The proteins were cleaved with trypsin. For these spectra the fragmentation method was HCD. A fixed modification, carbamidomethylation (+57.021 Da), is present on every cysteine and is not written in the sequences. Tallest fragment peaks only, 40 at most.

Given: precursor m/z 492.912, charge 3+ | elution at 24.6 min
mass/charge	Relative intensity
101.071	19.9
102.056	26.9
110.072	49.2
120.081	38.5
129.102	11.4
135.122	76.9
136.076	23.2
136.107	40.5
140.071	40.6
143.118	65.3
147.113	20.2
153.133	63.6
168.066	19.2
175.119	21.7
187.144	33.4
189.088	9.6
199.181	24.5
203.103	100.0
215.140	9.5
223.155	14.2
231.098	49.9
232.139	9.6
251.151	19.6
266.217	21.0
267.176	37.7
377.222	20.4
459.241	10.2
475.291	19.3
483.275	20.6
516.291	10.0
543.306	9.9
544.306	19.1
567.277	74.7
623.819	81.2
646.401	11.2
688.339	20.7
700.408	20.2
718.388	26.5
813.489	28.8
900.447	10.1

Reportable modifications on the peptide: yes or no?
No reportable modification.

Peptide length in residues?
Residue count: 12.

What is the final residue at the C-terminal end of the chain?
Arginine [R].

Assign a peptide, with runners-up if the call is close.
TEISEMNRNINR, probability 0.99

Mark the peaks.
mz,ion
102.056,E immonium
175.119,y1
203.103,a2
231.098,b2
459.241,y7 2+
516.291,y4
567.277,y9 2+
623.819,y10 2+
688.339,y11 2+
900.447,y7-NH3

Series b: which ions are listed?
b2.

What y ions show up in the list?
y1, y4, y7, y9, y10 and y11.

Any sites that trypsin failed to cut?
1; cleavage was missed after R8.

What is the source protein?
Keratin, type II cytoskeletal 8 (Krt8, P11679), residues 311 to 322.